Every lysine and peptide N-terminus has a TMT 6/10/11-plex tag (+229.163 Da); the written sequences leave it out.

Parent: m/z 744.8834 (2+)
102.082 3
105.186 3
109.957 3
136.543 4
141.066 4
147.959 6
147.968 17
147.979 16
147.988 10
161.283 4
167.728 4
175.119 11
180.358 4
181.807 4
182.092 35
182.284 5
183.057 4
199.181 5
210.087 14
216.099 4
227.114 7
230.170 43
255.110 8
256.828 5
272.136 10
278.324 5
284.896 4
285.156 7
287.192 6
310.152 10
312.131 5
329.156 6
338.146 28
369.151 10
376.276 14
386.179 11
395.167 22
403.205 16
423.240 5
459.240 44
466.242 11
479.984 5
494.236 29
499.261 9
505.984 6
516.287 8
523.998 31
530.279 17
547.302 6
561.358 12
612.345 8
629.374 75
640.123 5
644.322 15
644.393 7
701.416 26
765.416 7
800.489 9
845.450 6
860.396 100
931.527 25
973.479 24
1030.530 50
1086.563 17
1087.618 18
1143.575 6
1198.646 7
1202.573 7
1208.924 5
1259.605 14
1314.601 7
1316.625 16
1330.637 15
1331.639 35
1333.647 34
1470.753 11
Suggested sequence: GGDANTDLIGGNR
Conf.: near certain, 99%
Elemental formula: C57[13C]4H102N19[15N]O23 | Monoisotopic mass: 1487.7531 Da | Mass error: -0.6 ppm | Share of listed intensity explained: 44%
Fragment annotation: y1 at 175.12, y4 at 403.21, y5 at 516.29, y6 at 629.37, y8 at 845.45, y10 at 1030.53, y12 at 1202.57, b1 at 287.19, b3 at 459.24, b4 at 530.28, b5 at 644.32, b7 at 860.40, b8 at 973.48, b9 at 1086.56, y2-NH3 at 272.14, y3-NH3 at 329.16, y4-NH3 at 386.18, y5-NH3 at 499.26, y6-NH3 at 612.35, internal NT at 216.10, cleaved tag at 230.17

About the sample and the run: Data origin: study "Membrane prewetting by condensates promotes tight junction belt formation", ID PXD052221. Species: Canis lupus familiaris. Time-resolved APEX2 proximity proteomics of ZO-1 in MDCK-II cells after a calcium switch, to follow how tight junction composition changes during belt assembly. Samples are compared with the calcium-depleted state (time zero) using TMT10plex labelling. The sample: strain: MDCK-II. The peptides come from proteins digested with trypsin. Data were collected on Orbitrap Fusion Lumos.